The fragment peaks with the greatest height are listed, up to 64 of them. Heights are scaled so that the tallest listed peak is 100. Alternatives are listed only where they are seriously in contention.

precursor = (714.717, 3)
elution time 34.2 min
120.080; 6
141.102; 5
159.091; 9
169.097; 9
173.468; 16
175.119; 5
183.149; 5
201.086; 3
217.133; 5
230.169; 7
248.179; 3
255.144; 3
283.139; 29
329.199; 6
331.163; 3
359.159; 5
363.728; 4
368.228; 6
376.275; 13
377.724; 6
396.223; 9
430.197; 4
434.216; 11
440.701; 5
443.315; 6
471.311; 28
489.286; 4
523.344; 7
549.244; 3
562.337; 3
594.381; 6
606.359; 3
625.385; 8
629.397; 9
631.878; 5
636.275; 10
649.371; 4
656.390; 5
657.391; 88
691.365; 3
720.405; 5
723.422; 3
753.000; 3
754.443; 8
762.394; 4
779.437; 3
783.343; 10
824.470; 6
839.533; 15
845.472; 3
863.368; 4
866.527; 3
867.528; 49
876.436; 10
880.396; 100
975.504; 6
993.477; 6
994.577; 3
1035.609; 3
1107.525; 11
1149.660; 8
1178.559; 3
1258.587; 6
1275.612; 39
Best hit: [+229.1629]-AGLWPLPANLPFSDVC[+57.0215]R (almost certain, 99%)
Monoisotopic mass: 2141.1295 Da; Protein match: Peptidase A1 domain-containing protein (CTHT_0050140, G0SBG0); Position in protein: 373-389; Residues whose order the peaks leave open: A1-L3, V15-C16
Assigned peaks: {"imm. F": 120.080, "int PA-CO": 141.102, "imm. W": 159.091, "int PA": 169.097, "y1": 175.119, "tag ion": 230.169, "int PAN": 283.139, "int LPAN": 396.223, "y3": 434.216, "y7^2": 440.701, "a3": 443.315, "b3": 471.311, "y4": 549.244, "int PLPANL": 606.359, "a4": 629.397, "y5": 636.275, "b4": 657.391, "b5": 754.443, "y6": 783.343, "a6": 839.533, "y7-NH3": 863.368, "b6": 867.528, "y7": 880.396, "y8": 993.477, "b8": 1035.609, "y9": 1107.525, "b9": 1149.660, "y10": 1178.559, "y11-NH3": 1258.587, "y11": 1275.612}

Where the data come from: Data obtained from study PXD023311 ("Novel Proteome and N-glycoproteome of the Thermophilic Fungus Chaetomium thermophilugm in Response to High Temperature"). The sample was sourced from Thermochaetoides thermophila. Sample conditions: strain: CGMCC 3.17990; material: mycelium; medium: CCM medium; time: 3 days growth; temperature: 30, 50 and 55 °C mixed in one TMT set; fraction: 12. Enzymatic digestion was performed using trypsin. The instrument was Q Exactive Plus, and the fragmentation method was HCD.